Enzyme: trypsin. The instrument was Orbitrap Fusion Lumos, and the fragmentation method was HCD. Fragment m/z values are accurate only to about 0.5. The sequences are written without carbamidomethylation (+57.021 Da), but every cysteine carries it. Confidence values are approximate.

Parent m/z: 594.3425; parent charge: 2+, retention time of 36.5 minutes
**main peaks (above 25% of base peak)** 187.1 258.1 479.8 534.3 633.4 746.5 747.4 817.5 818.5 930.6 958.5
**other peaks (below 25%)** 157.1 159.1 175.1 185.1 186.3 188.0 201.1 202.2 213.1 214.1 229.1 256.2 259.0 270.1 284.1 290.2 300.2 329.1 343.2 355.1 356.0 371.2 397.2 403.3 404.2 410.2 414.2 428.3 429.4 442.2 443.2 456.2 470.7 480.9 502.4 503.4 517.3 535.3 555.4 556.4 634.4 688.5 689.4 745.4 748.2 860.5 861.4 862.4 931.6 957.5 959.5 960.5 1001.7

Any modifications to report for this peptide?
No reportable modification.

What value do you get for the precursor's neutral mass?
Mass (neutral) 1186.670 Da, computed as (m/z − 1.00728) × 2.

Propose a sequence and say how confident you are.
- DAALAIVPVYR | 0.99

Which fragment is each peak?
157.1 y1-H2O, 159.1 a2, 175.1 y1, 187.1 b2, 258.1 b3, 343.2 a4, 371.2 b4, 414.2 a5, 442.2 b5, 443.2 b5 isotope, 517.3 y4-NH3, 534.3 y4, 535.3 y4 isotope, 555.4 b6, 633.4 y5, 634.4 y5 isotope, 746.5 y6, 747.4 y6 isotope, 817.5 y7, 818.5 y7 isotope, 930.6 y8, 931.6 y8 isotope, 1001.7 y9

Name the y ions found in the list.
y1, y4, y5, y6, y7, y8 and y9.

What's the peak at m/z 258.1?
m/z 258.1 is labelled b3, which refers to the first 3 residues (DAA), charge 1+.

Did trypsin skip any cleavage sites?
No site was missed.

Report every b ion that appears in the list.
b2, b3, b4, b5 and b6.